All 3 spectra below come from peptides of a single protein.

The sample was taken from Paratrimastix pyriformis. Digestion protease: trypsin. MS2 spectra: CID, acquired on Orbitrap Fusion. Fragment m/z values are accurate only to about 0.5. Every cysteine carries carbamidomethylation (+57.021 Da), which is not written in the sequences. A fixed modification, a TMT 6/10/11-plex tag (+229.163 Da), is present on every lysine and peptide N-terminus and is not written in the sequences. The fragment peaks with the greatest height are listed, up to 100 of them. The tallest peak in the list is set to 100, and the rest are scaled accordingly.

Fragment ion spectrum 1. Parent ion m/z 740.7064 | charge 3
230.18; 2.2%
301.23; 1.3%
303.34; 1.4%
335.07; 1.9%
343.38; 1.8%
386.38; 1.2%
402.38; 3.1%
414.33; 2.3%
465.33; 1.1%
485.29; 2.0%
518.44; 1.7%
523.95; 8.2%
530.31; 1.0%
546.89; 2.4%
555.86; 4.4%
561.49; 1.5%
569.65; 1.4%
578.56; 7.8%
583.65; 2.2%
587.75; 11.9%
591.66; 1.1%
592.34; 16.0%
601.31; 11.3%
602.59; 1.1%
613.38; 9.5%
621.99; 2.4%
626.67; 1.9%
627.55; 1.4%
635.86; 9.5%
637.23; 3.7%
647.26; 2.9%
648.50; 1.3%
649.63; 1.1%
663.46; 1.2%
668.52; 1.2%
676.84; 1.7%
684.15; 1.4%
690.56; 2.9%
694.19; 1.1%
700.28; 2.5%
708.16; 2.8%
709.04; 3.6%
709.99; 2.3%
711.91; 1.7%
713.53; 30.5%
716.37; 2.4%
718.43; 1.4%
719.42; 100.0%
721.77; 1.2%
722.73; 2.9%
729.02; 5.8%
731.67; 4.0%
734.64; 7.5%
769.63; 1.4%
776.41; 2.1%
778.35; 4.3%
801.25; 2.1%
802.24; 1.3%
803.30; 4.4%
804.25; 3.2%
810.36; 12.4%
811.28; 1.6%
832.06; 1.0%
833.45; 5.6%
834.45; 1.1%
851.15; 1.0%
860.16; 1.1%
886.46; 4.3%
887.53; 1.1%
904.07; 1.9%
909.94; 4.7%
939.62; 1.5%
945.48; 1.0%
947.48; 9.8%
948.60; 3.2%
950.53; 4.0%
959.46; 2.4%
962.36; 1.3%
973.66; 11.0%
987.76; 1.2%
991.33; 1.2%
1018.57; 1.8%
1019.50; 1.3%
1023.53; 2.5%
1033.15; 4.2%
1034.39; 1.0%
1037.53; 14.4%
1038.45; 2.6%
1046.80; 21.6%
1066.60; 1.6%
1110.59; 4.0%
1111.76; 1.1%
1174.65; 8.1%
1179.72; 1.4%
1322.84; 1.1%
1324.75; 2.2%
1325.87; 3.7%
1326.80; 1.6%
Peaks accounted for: y6 = 601.31, y7 +D = 716.37, y8 +S = 803.30, y10 +SM(ox) = 1037.53, y11 +H = 1174.65, y11^2+ = 587.75, y12^2+ +V = 637.23, y14^2+ +GN = 722.73, b2 +LA = 414.33, b4 +AQ = 613.38, b5 +Y = 776.41, b6 +G = 833.45, b7 +N = 947.48, b8^2+ +V = 523.95, b9^2+ +H = 592.34, b10^2+ +S = 635.86, b13^2+ +M(ox)SD = 810.36, b15^2+ +AQ = 909.94, b16^2+ +V = 959.46, b18^2+ +GA = 1023.53, b6 13C = 834.45, b7 13C = 948.60, y10 13C = 1038.45
Sequence: LAAQYGNVHSM(ox)SDAQVGAR
Reliability: 99%

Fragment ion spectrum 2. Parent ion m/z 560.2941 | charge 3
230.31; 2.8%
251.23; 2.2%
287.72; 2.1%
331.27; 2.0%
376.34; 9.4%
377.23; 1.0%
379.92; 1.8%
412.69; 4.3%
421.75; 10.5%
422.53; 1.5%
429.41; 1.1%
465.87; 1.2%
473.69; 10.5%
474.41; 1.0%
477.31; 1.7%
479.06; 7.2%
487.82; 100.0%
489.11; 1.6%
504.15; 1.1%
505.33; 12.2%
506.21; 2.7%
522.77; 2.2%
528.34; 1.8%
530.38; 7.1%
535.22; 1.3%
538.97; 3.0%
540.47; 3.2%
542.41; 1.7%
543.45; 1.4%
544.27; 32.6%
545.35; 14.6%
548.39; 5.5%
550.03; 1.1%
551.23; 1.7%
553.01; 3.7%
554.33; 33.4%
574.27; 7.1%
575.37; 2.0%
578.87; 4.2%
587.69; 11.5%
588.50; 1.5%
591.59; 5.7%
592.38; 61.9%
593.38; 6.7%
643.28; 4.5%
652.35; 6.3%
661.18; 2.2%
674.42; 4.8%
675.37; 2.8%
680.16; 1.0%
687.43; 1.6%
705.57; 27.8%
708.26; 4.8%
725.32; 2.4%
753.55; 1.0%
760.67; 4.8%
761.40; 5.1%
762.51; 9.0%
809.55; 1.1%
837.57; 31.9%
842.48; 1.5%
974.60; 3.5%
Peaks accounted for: y1 +K = 376.34, y2 +E = 505.33, y3 +S = 592.38, y4 +L = 705.57, y5^2+ +H = 421.75, y9^2+ = 661.18, b4 = 708.26, b5 +E = 837.57, b6 +H = 974.60, b6^2+ = 487.82, b7^2+ +L = 544.27, b8^2+ +S = 587.69, precursor-H2O^3+ = 554.33, y1 13C = 377.23, y2 13C = 506.21, y3 13C = 593.38
Sequence: EGEYEHLSEK
Reliability: 99%

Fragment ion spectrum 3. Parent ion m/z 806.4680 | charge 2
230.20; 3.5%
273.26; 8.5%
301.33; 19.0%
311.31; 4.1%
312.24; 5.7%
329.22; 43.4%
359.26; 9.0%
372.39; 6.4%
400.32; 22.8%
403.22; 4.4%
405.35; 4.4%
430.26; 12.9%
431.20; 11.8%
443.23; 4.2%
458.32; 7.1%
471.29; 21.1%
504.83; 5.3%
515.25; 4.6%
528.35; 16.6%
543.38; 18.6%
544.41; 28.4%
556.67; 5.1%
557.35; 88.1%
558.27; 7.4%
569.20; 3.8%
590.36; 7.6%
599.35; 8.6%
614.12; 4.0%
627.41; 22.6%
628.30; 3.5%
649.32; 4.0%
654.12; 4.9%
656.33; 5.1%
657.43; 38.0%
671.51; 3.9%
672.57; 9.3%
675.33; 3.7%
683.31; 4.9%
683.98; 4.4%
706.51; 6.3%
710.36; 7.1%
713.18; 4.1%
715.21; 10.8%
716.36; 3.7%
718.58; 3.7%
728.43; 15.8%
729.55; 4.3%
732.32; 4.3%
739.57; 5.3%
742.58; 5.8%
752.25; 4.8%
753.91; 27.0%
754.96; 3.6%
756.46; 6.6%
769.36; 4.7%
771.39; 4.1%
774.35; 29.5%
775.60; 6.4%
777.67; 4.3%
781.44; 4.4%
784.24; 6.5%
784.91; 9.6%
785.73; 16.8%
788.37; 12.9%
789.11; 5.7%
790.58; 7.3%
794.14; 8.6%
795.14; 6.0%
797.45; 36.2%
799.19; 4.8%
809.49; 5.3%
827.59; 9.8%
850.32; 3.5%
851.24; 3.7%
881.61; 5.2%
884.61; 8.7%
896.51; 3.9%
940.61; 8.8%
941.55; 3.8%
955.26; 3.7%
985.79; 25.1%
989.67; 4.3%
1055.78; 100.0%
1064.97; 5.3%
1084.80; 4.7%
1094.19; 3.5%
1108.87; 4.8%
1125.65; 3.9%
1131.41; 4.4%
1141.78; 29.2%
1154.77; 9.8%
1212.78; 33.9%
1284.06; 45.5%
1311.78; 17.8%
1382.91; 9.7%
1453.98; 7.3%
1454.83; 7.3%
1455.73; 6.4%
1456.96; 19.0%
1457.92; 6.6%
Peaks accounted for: y3 +PGR = 329.22, y4 +E = 458.32, y5 +V = 557.35, y6 +D = 672.57, y8 +VL = 884.61, y9 +T = 985.79, y11 +GV = 1141.78, y12 +A = 1212.78, y13 +V = 1311.78, b1 +A = 301.33, b2 +V = 400.32, b3 +A = 471.29, b4 +G = 528.35, b5 +V = 627.41, b6 +T = 728.43, b7 +V = 827.59, b8 +L = 940.61, b9 +D = 1055.78, b10 +V = 1154.77, b11 +E = 1284.06, y3-H2O = 311.31, y3-NH3 = 312.24, b6-H2O = 710.36, b7-H2O = 809.49, a1 = 273.26, a2 = 372.39, a5 = 599.35, precursor-H2O^2+ = 797.45, y5 13C = 558.27, b5 13C = 628.30, b6 13C = 729.55, b8 13C = 941.55
Sequence: AVAGVTVLDVEPGR
Reliability: 99%

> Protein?
Formimidoyltransferase-cyclodeaminase (PAPYR_10839, A0ABQ8U6W1).

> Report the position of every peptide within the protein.
AVAGVTVLDVEPGR (29-42), EGEYEHLSEK (143-152), LAAQYGNVHSMSDAQVGAR (459-477).

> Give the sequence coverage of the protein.
The protein has 540 residues and they cover 43 of them (8%).